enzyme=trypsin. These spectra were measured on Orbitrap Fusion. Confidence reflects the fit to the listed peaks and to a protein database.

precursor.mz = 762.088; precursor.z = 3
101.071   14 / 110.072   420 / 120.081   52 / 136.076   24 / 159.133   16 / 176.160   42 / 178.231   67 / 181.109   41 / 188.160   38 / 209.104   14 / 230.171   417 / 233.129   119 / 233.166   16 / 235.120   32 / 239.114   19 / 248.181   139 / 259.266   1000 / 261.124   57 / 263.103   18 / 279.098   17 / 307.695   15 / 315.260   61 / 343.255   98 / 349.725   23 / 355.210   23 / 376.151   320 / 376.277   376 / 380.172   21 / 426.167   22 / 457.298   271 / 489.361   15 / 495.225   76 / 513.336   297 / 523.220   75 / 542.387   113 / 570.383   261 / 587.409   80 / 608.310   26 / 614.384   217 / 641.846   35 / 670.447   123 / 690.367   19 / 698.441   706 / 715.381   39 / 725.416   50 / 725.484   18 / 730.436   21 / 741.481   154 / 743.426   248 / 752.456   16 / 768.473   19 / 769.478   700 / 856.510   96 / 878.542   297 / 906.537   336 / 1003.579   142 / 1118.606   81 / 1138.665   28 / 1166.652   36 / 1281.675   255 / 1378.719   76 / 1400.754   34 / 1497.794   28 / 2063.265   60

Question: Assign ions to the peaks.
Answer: 376.277 is y1; 513.336 is y2; 614.384 is y3; 307.695 is y3++; 743.426 is y4; 856.510 is y5; 1118.606 is y7; 1378.719 is y9; 343.255 is b1; 457.298 is b2; 570.383 is b3; 698.441 is b4; 769.478 is b5; 906.537 is b6; 1166.652 is b8; 1281.675 is b9; 725.416 is y4-H2O; 752.456 is b5-NH3; 315.260 is a1; 542.387 is a3; 670.447 is a4; 741.481 is a5; 878.542 is a6; 1138.665 is a8; 181.109 is int(AH-CO); 209.104 is int(AH); 233.129 is int(PY-CO); 235.120 is int(HP); 239.114 is int(TH); 261.124 is int(PY); 263.103 is int(DF); 279.098 is int(YD); 376.151 is int(PYD); 426.167 is int(YDF); 523.220 is int(PYDF); 101.071 is imm. Q; 110.072 is imm. H; 120.081 is imm. F; 136.076 is imm. Y; 230.171 is intact tag

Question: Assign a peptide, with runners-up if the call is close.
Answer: (+229.16)-LNLQAHPYDFIETHK(+229.16) 99%

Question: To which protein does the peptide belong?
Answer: Protein IolH (iolH, P42418), residues 142 to 156.